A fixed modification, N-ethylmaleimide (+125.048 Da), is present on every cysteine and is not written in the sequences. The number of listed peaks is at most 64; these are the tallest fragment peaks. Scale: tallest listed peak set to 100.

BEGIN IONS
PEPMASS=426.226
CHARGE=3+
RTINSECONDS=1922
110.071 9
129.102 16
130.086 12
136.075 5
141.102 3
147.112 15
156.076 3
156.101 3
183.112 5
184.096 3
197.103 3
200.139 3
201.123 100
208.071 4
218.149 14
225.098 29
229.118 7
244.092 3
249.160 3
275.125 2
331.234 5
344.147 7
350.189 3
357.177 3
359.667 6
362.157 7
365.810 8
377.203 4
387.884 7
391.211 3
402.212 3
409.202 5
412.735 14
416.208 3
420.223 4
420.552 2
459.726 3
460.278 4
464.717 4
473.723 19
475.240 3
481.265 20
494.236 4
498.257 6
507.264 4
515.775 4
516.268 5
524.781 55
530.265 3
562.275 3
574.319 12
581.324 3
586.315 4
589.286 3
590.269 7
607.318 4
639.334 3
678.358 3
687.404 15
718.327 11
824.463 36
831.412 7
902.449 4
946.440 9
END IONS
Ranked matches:
1) DLSHHLNEIAK: 99%
Mods: none
Formula: C55H89N17O18
Backbone bonds with an ion: 10 of 10
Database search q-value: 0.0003
Species: Rhodotorula toruloides
Residues the ladder does not order: none
Peak identities: 110.071: imm(H); 129.102: y1-H2O; 130.086: y1-NH3; 147.112: y1; 197.103: SH-CO internal; 200.139: y2-H2O; 201.123: a2; 218.149: y2; 225.098: SH internal; 229.118: b2; 244.092: NE internal; 275.125: HH internal; 331.234: y3; 344.147: SHH-H2O internal; 350.189: y9^3+; 357.177: LNE internal; 362.157: SHH internal; 387.884: y10^3+; 409.202: b7^2+; 412.735: y7^2+; 420.223: parent-H2O^3+; 420.552: parent-NH3^3+; 460.278: y4; 464.717: b8-H2O^2+; 473.723: b8^2+; 475.240: LSHH internal; 481.265: y8^2+; 494.236: HLNE internal; 515.775: y9-H2O^2+; 516.268: y9-NH3^2+; 524.781: y9^2+; 530.265: b9^2+; 562.275: a5; 574.319: y5; 581.324: y10^2+; 590.269: b5; 687.404: y6; 824.463: y7; 946.440: b8

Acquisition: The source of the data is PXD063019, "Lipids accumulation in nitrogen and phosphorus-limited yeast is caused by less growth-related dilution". Organisms in this study: Yarrowia lipolytica and Rhodotorula toruloides. The sample: strain: IFO0880; material: cells; method: label-free data-dependent acquisition, Orbitrap Fusion Lumos. Proteolysis was carried out with trypsin. Fragmentation type: HCD.